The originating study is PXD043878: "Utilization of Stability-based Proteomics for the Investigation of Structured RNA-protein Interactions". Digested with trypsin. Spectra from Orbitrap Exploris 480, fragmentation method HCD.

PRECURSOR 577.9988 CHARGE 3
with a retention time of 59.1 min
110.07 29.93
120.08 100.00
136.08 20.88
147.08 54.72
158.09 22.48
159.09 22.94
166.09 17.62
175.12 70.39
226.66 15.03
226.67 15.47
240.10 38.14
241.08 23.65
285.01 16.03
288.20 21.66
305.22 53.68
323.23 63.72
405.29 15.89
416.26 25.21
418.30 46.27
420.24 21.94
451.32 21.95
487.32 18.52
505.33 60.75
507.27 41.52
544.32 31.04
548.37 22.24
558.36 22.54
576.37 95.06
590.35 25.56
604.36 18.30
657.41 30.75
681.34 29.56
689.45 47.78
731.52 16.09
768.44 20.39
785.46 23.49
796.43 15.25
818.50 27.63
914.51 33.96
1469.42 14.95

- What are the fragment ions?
  175.12 (y1) | 288.20 (y2) | 416.26 (y3) | 544.32 (y4) | 657.41 (y5) | 785.46 (y6) | 914.51 (y7) | 418.30 (b1) | 505.33 (b2) | 576.37 (b3) | 689.45 (b4) | 818.50 (b5) | 158.09 (y1-NH3) | 768.44 (y6-NH3) | 487.32 (b2-H2O) | 558.36 (b3-H2O) | 548.37 (a3) | 305.22 (tag ion)

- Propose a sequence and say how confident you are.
  [+304.2071]-ISALEEQLQQIR
Confidence: confident

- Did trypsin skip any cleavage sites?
  There are none.